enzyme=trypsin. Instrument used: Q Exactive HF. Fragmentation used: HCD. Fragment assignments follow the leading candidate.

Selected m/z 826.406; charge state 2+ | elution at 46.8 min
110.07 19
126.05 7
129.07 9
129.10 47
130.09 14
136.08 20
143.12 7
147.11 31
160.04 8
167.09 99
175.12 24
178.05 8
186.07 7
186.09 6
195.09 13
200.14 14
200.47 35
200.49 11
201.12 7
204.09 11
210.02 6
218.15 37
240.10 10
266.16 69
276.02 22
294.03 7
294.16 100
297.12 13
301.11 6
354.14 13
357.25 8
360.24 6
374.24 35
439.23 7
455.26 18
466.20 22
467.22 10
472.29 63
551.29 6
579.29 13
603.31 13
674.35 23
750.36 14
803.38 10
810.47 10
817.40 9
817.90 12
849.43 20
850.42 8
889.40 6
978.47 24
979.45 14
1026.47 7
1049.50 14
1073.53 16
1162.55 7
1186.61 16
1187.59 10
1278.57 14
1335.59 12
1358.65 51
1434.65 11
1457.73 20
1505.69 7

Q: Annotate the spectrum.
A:
147.11 → y1
218.15 → y2
374.24 → y4
603.31 → y7
674.35 → y8
803.38 → y9
1073.53 → y12
1186.61 → y13
1358.65 → y15
1457.73 → y16
294.16 → b2
466.20 → b4
579.29 → b5
750.36 → b7
849.43 → b8
978.47 → b9
1049.50 → b10
1278.57 → b13
1335.59 → b14
1434.65 → b15
1505.69 → b16
129.10 → y1-18
130.09 → y1-17
200.14 → y2-18
201.12 → y2-17
167.09 → a1
266.16 → a2
817.40 → precursor-18^2
817.90 → precursor-17^2
129.07 → int AG
186.09 → int AGG
301.11 → int AGGD
110.07 → imm. H

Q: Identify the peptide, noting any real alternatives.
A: H[Carbamidomethyl]VGDLGNVEAGGDGVAK [probable]